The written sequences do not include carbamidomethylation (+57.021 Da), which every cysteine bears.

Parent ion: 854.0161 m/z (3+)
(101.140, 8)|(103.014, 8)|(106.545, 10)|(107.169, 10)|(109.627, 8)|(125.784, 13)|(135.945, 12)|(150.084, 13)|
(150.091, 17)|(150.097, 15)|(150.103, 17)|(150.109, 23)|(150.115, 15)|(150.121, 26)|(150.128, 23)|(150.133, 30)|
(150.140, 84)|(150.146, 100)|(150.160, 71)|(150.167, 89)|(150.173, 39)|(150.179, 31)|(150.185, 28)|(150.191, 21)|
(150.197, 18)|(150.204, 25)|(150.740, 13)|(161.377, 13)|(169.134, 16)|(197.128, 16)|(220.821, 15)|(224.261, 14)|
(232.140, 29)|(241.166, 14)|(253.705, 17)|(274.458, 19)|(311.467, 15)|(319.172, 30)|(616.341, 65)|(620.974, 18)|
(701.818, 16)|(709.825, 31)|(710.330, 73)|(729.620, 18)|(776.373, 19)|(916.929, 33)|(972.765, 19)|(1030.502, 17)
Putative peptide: DTGCDQFTGCPVGQTCCPSLSGR - 0.60
Observed mass: 2559.026 Da
Peak labels: 232.140: y2, 319.172: y3, 616.341: y6, 709.825: y13 2+, 776.373: y7

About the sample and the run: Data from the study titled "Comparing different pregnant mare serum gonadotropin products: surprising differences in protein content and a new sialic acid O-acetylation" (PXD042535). The sample originates from Equus caballus. Recorded for this sample: material: pregnant mare serum gonadotropin product; product: company C. enzyme=trypsin. Spectra from Q Exactive.